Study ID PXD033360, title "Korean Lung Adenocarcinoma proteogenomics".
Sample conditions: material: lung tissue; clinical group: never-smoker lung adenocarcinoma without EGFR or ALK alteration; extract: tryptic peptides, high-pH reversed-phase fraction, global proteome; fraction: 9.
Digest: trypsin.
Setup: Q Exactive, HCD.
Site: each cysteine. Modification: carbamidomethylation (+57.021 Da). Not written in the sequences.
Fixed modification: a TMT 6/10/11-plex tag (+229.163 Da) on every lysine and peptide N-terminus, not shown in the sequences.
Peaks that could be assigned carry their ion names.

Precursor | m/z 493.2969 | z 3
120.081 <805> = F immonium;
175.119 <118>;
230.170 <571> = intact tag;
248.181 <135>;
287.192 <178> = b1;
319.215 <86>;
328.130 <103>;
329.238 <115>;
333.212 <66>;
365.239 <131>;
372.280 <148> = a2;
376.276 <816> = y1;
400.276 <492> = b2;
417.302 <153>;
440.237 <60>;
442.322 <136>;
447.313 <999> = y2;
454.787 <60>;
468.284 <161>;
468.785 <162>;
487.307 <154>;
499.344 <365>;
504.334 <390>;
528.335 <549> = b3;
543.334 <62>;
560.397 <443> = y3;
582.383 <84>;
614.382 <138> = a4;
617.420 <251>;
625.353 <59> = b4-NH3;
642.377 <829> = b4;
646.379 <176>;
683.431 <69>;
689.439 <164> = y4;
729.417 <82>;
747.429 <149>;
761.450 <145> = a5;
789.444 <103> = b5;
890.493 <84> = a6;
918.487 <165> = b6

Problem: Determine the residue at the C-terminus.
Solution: Residue: lysine (K).

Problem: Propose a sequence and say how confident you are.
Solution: GLQNFEIAK
Certainty: confident
Other contenders: none